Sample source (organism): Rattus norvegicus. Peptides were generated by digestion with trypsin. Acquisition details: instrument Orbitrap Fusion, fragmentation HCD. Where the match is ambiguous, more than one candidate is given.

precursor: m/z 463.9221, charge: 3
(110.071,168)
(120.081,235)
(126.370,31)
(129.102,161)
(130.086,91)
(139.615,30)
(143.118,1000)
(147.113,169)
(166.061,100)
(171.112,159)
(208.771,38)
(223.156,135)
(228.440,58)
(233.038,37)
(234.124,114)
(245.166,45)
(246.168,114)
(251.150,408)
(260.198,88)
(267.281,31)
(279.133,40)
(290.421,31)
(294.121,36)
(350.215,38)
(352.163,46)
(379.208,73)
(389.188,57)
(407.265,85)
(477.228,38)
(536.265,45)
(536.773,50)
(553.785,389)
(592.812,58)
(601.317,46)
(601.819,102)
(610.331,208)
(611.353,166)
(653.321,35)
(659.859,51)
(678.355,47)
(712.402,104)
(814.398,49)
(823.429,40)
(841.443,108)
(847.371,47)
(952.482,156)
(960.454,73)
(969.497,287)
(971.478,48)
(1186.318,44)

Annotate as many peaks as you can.
147.113 (y1 +K) | 260.198 (y2 +L) | 407.265 (y3 +F) | 611.353 (y5 +GF) | 712.402 (y6 +T) | 841.443 (y7 +E) | 969.497 (y8 +Q) | 553.785 (y9^2 +H) | 610.331 (y10^2 +L) | 659.859 (y11^2 +V) | 171.112 (b2 +AV) | 678.355 (b6) | 129.102 (y1-18) | 130.086 (y1-17) | 823.429 (y7-18) | 952.482 (y8-17) | 601.317 (y10-18^2) | 601.819 (y10-17^2) | 143.118 (a2) | 223.156 (internal-LH-28) | 251.150 (internal-LH) | 350.215 (internal-VLH) | 352.163 (internal-GFF) | 379.208 (internal-LHQ) | 110.071 (H immonium) | 120.081 (F immonium)

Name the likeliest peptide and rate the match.
AVLHQETGFFLK (99%)

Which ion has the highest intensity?
The annotation at m/z 143.118 is a2, which stands for the first 2 residues (AV), charge 1+, minus CO.

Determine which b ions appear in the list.
b2 and b6.

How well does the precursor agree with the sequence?
The m/z should be 463.9224 in theory, so the error is -0.5 ppm.

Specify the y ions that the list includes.
y1, y2, y3, y5, y6, y7, y8, y9, y10 and y11.